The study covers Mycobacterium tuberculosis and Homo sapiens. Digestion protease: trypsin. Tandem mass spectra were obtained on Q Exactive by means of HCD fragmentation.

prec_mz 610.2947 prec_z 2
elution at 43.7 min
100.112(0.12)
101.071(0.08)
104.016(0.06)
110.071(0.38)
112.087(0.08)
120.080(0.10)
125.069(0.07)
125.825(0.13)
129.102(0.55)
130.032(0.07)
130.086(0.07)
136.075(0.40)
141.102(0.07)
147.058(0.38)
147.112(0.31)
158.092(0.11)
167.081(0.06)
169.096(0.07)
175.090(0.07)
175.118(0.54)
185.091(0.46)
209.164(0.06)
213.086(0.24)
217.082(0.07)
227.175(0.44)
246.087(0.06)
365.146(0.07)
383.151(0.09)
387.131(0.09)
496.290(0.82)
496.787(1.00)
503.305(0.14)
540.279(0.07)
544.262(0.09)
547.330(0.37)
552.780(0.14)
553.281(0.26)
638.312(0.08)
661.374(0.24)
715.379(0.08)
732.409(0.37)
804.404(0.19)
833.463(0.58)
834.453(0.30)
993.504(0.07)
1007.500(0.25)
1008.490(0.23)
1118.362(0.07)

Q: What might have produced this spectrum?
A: {"DPC[Propionamide]TANPFRK": 0.90}

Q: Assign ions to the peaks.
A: 147.112 (y1); 547.330 (y4); 661.374 (y5); 732.409 (y6); 833.463 (y7); 1007.500 (y8); 552.780 (y9++); 213.086 (b2); 387.131 (b3); 129.102 (y1-H2O); 130.086 (y1-NH3); 715.379 (y6-NH3); 544.262 (y9-NH3++); 185.091 (a2); 112.087 (imm. R-NH3); 120.080 (imm. F)

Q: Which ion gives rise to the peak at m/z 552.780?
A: The m/z 552.780 peak is y9++, meaning the last 9 residues (PCTANPFRK), charge 2+.

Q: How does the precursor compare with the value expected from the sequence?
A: The mass error is -5.5 ppm, as the calculated m/z is 610.2980.

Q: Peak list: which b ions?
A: b2 and b3.

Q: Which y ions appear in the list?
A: y1, y4, y5, y6, y7, y8 and y9.